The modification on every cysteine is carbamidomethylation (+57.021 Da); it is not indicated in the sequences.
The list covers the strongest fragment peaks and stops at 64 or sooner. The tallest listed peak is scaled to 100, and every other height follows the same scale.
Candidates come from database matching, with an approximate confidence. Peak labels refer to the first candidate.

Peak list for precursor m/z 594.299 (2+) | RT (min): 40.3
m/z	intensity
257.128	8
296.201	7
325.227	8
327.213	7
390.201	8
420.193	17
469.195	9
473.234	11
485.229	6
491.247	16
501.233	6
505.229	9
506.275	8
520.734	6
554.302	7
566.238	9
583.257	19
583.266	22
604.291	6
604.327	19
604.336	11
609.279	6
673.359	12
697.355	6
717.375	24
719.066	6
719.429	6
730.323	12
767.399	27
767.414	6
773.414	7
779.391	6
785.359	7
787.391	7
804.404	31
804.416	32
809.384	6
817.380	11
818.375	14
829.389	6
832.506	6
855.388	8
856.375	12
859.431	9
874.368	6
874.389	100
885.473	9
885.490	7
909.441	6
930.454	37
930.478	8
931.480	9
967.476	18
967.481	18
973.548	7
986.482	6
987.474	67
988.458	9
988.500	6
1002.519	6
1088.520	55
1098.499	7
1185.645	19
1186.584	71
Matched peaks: {"y4+": 583.266, "y7+": 874.389, "y8+": 987.474, "y9+": 1088.520, "y4-NH3+": 566.238, "y7-H2O+": 856.375, "b3-H2O+": 296.201}
Assignment: VTLGSFNMYR (prob. 0.99)
Calculated mass: 1186.5805 Da
Matched intensity: 28%
Backbone bonds with an ion: 4 of 9
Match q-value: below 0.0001
Observed mass: 1186.583 Da
Order not fixed by the main ion series: G4-F6, N7-R10

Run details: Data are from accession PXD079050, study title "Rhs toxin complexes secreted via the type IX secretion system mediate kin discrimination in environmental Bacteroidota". The sample analysed here came from Chryseobacterium nematophagum. Recorded for this sample: material: culture supernatant (secreted proteins); genotype: wild type; time: overnight culture; extract: TCA precipitation. Proteins were proteolysed with trypsin. The instrument was timsTOF HT.